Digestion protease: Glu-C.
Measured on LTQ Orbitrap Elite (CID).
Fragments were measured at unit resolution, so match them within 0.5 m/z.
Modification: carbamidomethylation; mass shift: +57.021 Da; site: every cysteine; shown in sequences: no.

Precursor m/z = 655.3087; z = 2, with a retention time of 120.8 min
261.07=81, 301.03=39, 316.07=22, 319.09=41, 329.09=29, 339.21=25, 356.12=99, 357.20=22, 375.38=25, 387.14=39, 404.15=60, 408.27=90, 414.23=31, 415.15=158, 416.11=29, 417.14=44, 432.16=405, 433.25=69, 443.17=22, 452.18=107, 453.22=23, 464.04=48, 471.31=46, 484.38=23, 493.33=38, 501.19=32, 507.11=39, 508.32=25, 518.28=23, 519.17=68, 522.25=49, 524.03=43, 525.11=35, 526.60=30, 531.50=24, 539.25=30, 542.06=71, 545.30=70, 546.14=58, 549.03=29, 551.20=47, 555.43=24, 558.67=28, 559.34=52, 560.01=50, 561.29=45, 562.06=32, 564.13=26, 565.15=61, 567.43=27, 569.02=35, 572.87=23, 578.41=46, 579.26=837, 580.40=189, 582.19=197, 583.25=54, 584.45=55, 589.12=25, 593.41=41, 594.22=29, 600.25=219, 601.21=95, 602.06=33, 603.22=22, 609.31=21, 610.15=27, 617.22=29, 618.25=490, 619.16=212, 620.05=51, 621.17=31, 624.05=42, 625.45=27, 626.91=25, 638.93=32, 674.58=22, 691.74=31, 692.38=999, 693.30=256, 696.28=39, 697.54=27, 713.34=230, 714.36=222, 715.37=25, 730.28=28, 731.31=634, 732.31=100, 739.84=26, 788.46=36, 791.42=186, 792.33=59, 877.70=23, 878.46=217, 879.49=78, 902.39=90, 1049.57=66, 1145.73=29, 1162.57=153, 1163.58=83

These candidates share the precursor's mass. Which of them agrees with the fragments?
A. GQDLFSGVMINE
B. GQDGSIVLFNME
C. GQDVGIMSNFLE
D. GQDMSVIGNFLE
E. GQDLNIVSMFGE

Candidate D, GQDMSVIGNFLE. Tally of matched b and y ions: 5 for A, 3 for B, 10 for C, 16 for D and 3 for E.

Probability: 99%
Matched peaks: 261.07: y2, 301.03: b3, 404.15: a4, 408.27: y3, 414.23: b4-H2O, 415.15: b4-NH3, 416.11: b4-NH3 M+1, 432.16: b4, 433.25: b4 M+1, 501.19: b5-H2O, 519.17: b5, 522.25: y4, 561.29: y5-H2O, 579.26: y5, 580.40: y5 M+1, 600.25: b6-H2O, 618.25: b6, 619.16: b6 M+1, 692.38: y6, 693.30: y6 M+1, 713.34: b7-H2O, 731.31: b7, 732.31: b7 M+1, 788.46: b8, 791.42: y7, 792.33: y7 M+1, 878.46: y8, 879.49: y8 M+1, 902.39: b9, 1162.57: b11, 1163.58: b11 M+1